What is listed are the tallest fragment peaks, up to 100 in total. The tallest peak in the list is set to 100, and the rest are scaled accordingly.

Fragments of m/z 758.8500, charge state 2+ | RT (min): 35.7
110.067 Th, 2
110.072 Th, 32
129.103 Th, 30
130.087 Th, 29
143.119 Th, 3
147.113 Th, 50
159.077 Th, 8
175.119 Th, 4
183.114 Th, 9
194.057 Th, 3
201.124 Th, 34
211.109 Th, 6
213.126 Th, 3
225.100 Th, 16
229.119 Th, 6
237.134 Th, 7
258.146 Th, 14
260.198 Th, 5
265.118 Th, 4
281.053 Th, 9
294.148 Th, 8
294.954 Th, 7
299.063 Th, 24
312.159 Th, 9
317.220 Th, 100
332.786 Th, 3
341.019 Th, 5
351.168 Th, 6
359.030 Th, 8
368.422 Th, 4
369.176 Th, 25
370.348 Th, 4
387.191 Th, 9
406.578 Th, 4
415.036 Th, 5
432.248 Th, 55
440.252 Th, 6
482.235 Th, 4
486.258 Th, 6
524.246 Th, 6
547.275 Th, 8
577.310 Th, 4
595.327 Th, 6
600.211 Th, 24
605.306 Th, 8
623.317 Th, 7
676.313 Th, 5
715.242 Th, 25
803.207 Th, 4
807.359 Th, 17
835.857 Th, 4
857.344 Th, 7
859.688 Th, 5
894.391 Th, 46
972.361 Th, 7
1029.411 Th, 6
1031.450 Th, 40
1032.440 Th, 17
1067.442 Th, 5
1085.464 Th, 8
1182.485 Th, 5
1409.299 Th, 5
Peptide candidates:
1. EVTGVHSMEDN[Deamidated]GIK: near certain
Modifications: deamidation on N11 | Elemental formula: C62H101N17O25S | Monoisotopic mass: 1515.6875 Da | Precursor error: -1.4 ppm | Matched intensity: 71% | Backbone bonds with an ion: 11 of 13 | Neutral mass: 1515.685 Da | Order not fixed by the main ion series: E1-V2, T3-G4
Fragment ions: 110.07 (immonium H); 129.10 (y1-H2O); 130.09 (y1-NH3); 147.11 (y1); 159.08 (int(TG)); 201.12 (a2); 211.11 (b2-H2O); 225.10 (int(HS)); 229.12 (b2); 237.13 (int(VH)); 258.15 (int(VTG)); 260.20 (y2); 312.16 (b3-H2O); 317.22 (y3); 369.18 (b4-H2O); 387.19 (b4); 432.25 (y4); 486.26 (b5); 547.28 (y5); 605.31 (b6-H2O); 623.32 (b6); 676.31 (y6); 807.36 (y7); 894.39 (y8); 1031.45 (y9); 1067.44 (b10-H2O); 1085.46 (b10); 1182.49 (b11-H2O)

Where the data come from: This one is from Homo sapiens. For digestion, trypsin was used. Fragmentation was done with HCD.